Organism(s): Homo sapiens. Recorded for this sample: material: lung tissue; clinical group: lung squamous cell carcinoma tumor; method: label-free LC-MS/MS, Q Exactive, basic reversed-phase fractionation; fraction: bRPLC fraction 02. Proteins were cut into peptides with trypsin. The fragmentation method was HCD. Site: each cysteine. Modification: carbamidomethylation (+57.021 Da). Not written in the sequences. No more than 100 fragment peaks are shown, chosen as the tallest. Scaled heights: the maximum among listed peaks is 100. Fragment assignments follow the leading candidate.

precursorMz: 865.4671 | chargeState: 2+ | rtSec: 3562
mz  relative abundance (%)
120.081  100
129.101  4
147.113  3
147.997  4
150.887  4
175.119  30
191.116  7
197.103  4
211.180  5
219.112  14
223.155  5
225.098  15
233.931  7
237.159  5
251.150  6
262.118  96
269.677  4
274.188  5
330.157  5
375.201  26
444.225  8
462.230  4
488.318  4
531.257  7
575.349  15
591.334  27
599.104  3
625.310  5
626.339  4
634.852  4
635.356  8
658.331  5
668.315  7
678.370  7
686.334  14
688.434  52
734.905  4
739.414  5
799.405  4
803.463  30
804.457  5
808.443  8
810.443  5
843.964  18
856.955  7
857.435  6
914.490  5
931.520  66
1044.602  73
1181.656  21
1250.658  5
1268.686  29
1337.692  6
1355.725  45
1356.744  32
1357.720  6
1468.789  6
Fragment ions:
ion	m/z
y1 +R	175.12
y2 +V	274.19
y4 +TI	488.32
y5 +S	575.35
y6 +L	688.43
y7 +D	803.46
y8 +Q	931.52
y9 +L	1044.60
y10 +H	1181.66
y10^2	591.33
y11 +S	1268.69
y11^2	634.85
y12 +S	1355.73
y12^2	678.37
y13 +L	1468.79
y13^2	734.91
y14^2 +F	808.44
b2 +(carb)-AF	262.12
b3 +L	375.20
b4 +S	462.23
b6 +SH	686.33
b7 +L	799.41
y8-NH3	914.49
y11-NH3^2	626.34
b4-H2O	444.23
b5-H2O	531.26
b6-H2O	668.32
a6	658.33
precursor-NH3^2	856.96
int(SH-CO)	197.10
int(HL-CO)	223.16
int(SH)	225.10
int(HL)	251.15
imm F	120.08
Peptide call: (carb)-AFLSSHLQDLSTIVR
Estimated confidence: 99%
PTMs: carbamylation on the N-terminus
Theoretical neutral mass: 1728.9159 Da
Matched intensity: 82%
Cleavages seen: 13 of 14
From protein: Collagen alpha-1(XV) chain (COL15A1, P39059)
Location: 1252-1266
Species: Homo sapiens
Precursor neutral mass: 1728.920 Da
Residues the ladder does not order: T12-I13